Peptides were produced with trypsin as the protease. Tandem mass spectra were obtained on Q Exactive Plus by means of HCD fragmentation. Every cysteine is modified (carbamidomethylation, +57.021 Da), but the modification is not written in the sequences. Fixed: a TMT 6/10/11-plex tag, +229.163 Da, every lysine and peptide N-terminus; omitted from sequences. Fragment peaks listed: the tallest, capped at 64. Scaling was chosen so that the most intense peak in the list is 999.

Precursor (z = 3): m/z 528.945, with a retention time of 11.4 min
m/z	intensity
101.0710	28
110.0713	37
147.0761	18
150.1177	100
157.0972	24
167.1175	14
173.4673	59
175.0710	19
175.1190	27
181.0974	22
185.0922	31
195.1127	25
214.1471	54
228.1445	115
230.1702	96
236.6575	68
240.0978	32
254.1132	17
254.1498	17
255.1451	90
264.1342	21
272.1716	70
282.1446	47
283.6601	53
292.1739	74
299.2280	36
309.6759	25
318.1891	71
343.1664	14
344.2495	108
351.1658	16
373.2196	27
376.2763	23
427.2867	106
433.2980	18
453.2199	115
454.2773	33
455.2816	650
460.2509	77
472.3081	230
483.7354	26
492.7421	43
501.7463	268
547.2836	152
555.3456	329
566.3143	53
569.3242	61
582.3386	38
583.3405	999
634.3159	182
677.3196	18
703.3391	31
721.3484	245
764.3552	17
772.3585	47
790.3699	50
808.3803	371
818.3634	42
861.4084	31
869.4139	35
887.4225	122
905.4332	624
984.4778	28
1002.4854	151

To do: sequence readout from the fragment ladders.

The precursor is at m/z 528.945, its charge is 3+, and its neutral mass is 1583.813 Da.

Beginning at water plus a proton (19.018), read the y ions from the C-terminus:
y1 175.1190: +156.1012 = R
y2 272.1716: +97.0526 = P
y3 373.2196: +101.0480 = T
y4 460.2509: +87.0313 = S
y5 547.2836: +87.0327 = S
y6 634.3159: +87.0323 = S
y7 721.3484: +87.0325 = S
y8 808.3803: +87.0319 = S
y9 905.4332: +97.0529 = P
y10 1002.4854: +97.0522 = P
The gap from the last y ion to the whole peptide (MH+) is 582.34, which corresponds to a gap of unknown composition

b ladder (N-terminus first), start = proton (1.007):
b2 455.2816: +454.2743 = a gap that fits P + Q, after taking off the terminal +229.16 (order open)
b3 583.3405: +128.0589 = Q

Result: {454.2743}QPPSSSSSTPR, incomplete where a mass is shown.

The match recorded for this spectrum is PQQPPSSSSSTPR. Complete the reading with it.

454.2743 Da is (tmt)-PQ, whose residues add up to 454.274.
Peptide mass: 1583.811 Da (calculated).

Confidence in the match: 99%
Fragment assignments:
m/z 175.1190: y1 +R
m/z 272.1716: y2 +P
m/z 373.2196: y3 +T
m/z 460.2509: y4 +S
m/z 547.2836: y5 +S
m/z 634.3159: y6 +S
m/z 721.3484: y7 +S
m/z 808.3803: y8 +S
m/z 905.4332: y9 +P
m/z 453.2199: y9²⁺
m/z 1002.4854: y10 +P
m/z 501.7463: y10²⁺
m/z 455.2816: b2 +PQ
m/z 583.3405: b3 +Q
m/z 255.1451: y2-NH3
m/z 703.3391: y7-H2O
m/z 790.3699: y8-H2O
m/z 887.4225: y9-H2O
m/z 984.4778: y10-H2O
m/z 492.7421: y10-H2O²⁺
m/z 566.3143: b3-NH3
m/z 299.2280: a1
m/z 427.2867: a2
m/z 555.3456: a3
m/z 147.0761: SS-CO internal
m/z 157.0972: PS-CO internal
m/z 167.1175: PP-CO internal
m/z 175.0710: SS internal
m/z 185.0922: PS internal
m/z 195.1127: PP internal
m/z 264.1342: PPS-H2O internal
m/z 282.1446: PPS internal
m/z 101.0710: Q immonium
m/z 230.1702: cleaved tag